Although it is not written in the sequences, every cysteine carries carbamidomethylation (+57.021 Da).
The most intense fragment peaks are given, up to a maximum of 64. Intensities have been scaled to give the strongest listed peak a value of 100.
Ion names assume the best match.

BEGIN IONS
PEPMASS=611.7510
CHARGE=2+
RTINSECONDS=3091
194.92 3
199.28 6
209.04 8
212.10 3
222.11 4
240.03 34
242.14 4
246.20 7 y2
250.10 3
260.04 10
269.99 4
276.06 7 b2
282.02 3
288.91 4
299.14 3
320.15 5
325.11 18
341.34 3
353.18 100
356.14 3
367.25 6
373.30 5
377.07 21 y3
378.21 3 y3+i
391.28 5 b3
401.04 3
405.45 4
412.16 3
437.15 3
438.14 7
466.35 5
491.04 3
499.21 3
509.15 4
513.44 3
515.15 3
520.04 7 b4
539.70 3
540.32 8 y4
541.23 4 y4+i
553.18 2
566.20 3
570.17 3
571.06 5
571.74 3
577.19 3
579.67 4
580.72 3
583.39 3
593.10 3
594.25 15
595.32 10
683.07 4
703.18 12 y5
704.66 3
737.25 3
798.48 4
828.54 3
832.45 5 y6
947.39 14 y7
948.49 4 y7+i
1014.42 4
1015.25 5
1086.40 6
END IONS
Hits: {"M(ox)QDEYYMAR": "very strong, 99%"}
Matched intensity: 21%; Bond coverage: 6 of 8; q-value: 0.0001; Precursor neutral mass: 1221.487 Da; Residues the ladder does not order: M1-Q2, A8-R9

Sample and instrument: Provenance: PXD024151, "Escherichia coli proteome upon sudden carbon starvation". This one is from Escherichia coli. Conditions of this sample: material: cells. Enzymatic digestion was performed using trypsin. For these measurements the instrument was LTQ Orbitrap Elite and fragmentation was done by CID. Fragment m/z values are accurate only to about 0.5.